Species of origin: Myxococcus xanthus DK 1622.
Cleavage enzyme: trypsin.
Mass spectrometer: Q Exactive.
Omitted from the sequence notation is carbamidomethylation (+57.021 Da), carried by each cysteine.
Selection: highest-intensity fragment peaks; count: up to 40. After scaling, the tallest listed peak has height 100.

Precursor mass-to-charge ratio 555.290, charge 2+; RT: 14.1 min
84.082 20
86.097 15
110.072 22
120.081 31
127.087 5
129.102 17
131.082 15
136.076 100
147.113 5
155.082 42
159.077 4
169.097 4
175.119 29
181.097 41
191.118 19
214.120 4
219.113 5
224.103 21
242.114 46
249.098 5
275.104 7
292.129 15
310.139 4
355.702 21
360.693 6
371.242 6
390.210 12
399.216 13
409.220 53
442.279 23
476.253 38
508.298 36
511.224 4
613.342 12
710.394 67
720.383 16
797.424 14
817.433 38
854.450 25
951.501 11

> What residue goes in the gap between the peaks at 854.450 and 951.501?
The step is 97.051; proline (P) has residue mass 97.053 and matches it.

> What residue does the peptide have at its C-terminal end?
Arginine, symbol R.

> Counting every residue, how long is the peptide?
12 residues in total.

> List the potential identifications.
SAPGSPGNPAVR (99%)

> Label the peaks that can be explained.
a2 131.08 | b2 159.08 | y1 175.12 | internal PGS-H2O 224.10 | internal PGS 242.11 | y7^2+ 355.70 | y8-H2O^2+ 390.21 | y8^2+ 399.22 | y4 442.28 | y10^2+ 476.25 | y6 613.34 | y7 710.39 | y8 797.42 | y9 854.45 | y10 951.50

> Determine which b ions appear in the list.
b2.